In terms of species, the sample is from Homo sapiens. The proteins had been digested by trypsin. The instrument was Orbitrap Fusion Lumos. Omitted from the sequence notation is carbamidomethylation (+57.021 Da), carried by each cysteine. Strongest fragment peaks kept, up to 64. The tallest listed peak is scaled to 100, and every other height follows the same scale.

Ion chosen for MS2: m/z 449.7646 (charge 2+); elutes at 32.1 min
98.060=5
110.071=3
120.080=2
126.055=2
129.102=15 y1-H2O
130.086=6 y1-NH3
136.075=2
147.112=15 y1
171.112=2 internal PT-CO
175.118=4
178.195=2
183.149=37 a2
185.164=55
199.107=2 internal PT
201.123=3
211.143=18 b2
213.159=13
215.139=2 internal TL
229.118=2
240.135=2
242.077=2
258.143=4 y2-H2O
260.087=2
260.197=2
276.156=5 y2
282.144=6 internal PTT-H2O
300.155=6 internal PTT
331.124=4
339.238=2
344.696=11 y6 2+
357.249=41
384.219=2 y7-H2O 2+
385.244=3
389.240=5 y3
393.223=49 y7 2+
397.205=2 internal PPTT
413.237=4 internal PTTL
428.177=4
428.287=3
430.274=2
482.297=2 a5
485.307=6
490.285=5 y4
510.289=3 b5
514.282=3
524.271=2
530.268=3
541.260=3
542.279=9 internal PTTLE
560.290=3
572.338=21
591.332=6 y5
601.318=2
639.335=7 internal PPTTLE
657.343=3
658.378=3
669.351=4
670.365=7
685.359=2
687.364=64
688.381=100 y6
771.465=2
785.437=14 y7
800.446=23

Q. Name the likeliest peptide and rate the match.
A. LPPTTLEK, 0.99
Probable second peptide in the scan: VLDSGAPIK (2+, m/z 450.26): b2 213.159, y2 260.197, y3 357.249, y4 428.287, y5 485.307, y6 572.338, y7 687.364, y8 800.446